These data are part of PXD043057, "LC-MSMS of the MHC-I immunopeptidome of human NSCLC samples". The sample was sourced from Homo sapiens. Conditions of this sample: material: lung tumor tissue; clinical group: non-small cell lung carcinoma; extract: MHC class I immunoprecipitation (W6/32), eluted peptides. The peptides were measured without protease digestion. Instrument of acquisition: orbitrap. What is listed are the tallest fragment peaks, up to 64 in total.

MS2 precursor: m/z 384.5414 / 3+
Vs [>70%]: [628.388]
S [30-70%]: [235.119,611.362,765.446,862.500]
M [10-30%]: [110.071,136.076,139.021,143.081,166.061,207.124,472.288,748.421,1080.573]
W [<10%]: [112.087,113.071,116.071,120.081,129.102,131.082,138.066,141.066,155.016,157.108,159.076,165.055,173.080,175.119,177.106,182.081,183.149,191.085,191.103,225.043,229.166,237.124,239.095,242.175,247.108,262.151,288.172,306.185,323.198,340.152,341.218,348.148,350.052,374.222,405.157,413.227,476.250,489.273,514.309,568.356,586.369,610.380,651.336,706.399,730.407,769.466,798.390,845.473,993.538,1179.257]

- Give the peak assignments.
  175.119: y1+ | 262.151: y2+ | 628.388: y5+ | 765.446: y6+ | 862.500: y7+ | 288.172: y7+++ | 993.538: y8+ | 1080.573: y9+ | 159.076: b2+ | 157.108: y1-H2O+ | 514.309: y4-NH3+ | 610.380: y5-H2O+ | 611.362: y5-NH3+ | 306.185: y5-NH3++ | 748.421: y6-NH3+ | 374.222: y6-H2O++ | 845.473: y7-NH3+ | 141.066: b2-H2O+ | 131.082: a2+ | 207.124: internal PH-CO | 235.119: internal PH | 110.071: immonium H | 112.087: immonium R-NH3

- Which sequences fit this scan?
  ASMPHPLRSR
Confidence in the match: 0.99
Alternative assignments: nothing close